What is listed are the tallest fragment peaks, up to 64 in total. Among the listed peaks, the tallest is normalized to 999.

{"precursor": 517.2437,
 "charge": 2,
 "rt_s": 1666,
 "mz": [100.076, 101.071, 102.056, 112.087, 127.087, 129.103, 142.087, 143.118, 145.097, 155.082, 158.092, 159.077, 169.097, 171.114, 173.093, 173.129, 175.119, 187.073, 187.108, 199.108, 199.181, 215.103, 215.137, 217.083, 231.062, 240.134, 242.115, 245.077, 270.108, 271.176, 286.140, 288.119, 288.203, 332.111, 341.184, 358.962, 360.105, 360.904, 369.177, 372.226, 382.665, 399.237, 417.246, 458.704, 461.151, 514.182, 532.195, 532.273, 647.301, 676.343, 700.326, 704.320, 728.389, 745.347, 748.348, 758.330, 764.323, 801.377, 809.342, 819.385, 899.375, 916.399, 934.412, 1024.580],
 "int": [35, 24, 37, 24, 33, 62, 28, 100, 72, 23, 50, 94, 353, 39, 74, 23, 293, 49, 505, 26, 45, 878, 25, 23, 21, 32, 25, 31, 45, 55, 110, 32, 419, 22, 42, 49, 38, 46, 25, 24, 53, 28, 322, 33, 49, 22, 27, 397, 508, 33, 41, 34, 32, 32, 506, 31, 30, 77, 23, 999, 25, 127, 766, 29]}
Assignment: VDATDDEIR
Match confidence: 99%
Other candidates: nothing close
Theoretical neutral mass: 1032.4724 Da
Share of listed intensity explained: 83%
Neutral mass: 1032.473 Da
Residues whose order the peaks leave open: none
Ions assigned:
y1	175.119
y2	288.203
y3	417.246
y4	532.273
y5	647.301
y6	748.348
y7	819.385
y8	934.412
b2	215.103
b3	286.140
y1-NH3	158.092
y2-NH3	271.176
y3-H2O	399.237
y7-H2O	801.377
y8-H2O	916.399
y8-H2O²⁺	458.704
b4-H2O	369.177
a2	187.108
AT-CO internal	145.097
AT-H2O internal	155.082
DA-CO internal	159.077
AT internal	173.093
DA internal	187.073
TD internal	217.083
DD internal	231.062
DE internal	245.077
DAT-H2O internal	270.108
DAT internal	288.119
TDD internal	332.111
DDE internal	360.105
TDDE internal	461.151
imm. E	102.056
imm. R-NH3	112.087

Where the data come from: organism=Drosophila melanogaster. The proteins had been digested by trypsin. The fragmentation method was HCD, and the measurements were made on Q Exactive.